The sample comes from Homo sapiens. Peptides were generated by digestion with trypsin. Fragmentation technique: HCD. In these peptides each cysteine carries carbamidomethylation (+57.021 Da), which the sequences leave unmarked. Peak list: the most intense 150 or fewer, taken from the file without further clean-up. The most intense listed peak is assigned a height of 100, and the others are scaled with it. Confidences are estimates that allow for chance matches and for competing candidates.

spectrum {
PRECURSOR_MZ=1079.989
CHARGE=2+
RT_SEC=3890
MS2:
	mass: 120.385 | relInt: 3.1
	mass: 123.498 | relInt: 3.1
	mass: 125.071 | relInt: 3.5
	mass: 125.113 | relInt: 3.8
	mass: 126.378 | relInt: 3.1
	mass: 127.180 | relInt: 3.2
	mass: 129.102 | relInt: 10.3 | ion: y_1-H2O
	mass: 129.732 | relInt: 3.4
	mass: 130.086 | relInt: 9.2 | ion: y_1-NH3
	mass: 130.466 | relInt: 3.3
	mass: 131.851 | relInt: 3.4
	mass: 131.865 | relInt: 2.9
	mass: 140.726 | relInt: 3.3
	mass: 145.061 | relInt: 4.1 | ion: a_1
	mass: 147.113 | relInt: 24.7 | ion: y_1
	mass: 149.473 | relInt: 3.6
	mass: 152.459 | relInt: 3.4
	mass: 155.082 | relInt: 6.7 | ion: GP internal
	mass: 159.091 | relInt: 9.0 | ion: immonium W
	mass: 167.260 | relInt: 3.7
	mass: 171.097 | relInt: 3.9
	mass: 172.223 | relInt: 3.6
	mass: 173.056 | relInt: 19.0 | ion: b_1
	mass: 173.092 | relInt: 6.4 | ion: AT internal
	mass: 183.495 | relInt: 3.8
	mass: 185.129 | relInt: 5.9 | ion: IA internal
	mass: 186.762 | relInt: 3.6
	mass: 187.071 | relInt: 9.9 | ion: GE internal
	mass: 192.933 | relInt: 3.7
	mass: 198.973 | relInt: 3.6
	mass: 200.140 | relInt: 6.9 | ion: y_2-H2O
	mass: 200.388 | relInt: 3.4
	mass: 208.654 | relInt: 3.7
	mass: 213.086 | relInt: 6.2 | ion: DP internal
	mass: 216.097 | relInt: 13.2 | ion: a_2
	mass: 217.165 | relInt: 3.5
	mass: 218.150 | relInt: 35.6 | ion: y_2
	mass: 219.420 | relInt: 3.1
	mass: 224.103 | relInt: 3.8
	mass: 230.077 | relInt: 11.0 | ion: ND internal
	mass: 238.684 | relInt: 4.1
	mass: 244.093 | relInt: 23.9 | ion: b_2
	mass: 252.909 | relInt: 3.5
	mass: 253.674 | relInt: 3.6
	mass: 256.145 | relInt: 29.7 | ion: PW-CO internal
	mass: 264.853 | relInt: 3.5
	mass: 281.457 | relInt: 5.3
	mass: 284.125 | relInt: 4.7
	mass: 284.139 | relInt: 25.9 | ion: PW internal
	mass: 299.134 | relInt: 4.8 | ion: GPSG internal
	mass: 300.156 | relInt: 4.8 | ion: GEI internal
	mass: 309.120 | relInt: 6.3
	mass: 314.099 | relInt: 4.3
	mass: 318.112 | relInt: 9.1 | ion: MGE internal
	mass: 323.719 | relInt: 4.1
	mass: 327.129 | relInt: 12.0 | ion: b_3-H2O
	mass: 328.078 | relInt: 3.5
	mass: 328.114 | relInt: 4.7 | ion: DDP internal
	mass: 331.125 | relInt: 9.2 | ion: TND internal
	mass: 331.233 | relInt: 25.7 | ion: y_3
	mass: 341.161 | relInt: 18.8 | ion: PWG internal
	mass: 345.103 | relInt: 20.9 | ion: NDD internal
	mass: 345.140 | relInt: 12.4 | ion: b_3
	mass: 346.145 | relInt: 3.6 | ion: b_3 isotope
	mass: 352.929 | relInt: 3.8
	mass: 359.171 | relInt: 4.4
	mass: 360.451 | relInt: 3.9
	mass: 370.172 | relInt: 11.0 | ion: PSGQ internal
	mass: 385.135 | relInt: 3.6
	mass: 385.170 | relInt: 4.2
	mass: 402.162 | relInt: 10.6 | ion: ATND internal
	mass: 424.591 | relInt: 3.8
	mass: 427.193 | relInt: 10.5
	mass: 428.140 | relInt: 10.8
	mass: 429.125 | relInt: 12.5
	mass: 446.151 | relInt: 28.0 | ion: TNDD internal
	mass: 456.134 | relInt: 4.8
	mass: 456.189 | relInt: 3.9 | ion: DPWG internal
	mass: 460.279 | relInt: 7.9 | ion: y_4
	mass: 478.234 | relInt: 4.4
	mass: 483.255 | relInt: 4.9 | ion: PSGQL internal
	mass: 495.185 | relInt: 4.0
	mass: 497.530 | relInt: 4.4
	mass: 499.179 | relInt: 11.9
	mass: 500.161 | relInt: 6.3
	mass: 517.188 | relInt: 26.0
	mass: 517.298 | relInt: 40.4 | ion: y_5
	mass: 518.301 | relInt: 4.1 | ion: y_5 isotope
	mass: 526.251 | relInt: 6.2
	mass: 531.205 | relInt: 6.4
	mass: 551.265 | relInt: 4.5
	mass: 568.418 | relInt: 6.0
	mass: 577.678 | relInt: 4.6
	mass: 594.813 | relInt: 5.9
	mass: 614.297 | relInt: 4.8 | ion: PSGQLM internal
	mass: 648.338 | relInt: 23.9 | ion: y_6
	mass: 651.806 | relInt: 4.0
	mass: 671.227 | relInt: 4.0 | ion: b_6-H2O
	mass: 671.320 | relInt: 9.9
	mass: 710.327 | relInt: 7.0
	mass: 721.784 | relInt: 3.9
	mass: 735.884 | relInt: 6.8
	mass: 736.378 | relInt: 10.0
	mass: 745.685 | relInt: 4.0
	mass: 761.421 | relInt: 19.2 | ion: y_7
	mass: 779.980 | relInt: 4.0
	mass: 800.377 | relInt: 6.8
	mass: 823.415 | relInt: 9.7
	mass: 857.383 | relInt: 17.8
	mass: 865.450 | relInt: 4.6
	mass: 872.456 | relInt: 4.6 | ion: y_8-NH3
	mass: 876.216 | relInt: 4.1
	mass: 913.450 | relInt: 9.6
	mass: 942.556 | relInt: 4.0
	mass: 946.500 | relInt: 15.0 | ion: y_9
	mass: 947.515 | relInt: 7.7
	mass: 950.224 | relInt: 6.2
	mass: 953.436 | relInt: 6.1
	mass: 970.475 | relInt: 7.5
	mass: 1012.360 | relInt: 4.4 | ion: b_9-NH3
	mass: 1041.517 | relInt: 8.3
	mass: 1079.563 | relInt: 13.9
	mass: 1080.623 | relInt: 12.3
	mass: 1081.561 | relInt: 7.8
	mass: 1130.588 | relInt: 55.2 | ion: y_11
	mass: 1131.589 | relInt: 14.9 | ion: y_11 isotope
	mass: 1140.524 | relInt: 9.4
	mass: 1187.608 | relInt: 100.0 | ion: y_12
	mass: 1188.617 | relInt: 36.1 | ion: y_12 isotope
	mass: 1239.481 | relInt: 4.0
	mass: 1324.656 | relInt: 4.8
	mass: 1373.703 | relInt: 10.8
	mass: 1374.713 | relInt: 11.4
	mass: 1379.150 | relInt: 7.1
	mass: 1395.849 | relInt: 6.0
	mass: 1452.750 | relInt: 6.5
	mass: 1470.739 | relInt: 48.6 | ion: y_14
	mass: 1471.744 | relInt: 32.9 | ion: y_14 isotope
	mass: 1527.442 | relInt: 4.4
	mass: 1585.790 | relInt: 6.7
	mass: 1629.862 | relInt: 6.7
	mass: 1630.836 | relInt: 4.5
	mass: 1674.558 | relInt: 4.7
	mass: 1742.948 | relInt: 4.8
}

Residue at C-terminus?
That is lysine (K).

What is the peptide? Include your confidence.
[Carbamyl]-EATNDDPWGPSGQLMGEIAK [high, 99%]

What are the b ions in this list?
b1, b2 and b3.

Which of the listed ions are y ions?
y1, y2, y3, y4, y5, y6, y7, y9, y11, y12 and y14.

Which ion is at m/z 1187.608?
What appears at m/z 1187.608 is y_12, namely the last 12 residues (GPSGQLMGEIAK), charge 1+.